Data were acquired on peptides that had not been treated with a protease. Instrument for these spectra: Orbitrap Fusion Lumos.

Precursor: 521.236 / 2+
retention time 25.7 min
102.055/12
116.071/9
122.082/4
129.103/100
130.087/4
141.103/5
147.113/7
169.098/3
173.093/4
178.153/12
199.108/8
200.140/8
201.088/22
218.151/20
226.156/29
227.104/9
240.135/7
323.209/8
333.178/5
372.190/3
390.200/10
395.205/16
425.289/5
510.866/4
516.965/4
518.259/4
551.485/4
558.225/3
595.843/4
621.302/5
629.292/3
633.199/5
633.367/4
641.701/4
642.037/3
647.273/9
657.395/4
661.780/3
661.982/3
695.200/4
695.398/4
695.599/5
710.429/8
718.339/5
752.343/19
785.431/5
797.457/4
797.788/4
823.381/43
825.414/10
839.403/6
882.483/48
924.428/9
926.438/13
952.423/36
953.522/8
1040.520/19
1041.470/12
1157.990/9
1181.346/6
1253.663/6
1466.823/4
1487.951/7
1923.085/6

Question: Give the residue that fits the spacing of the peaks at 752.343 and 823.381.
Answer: With a residue mass of 71.037, alanine (A) matches the gap of 71.038.

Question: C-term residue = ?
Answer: A (alanine).

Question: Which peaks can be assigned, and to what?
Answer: 647.273 [y6], 395.205 [b3], 621.302 [b5], 752.343 [b6], 823.381 [b7], 952.423 [b8], 201.088 [y2-H2O], 240.135 [b2-H2O], 924.428 [a8], 1041.470 [precursor], 558.225 [int. PEMAE], 102.055 [imm(E)]

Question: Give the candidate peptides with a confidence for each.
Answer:
1) KEHPEMAEA [99%]

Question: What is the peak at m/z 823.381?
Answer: Assignment for m/z 823.381: b7, i.e. the first 7 residues (KEHPEMA), charge 1+.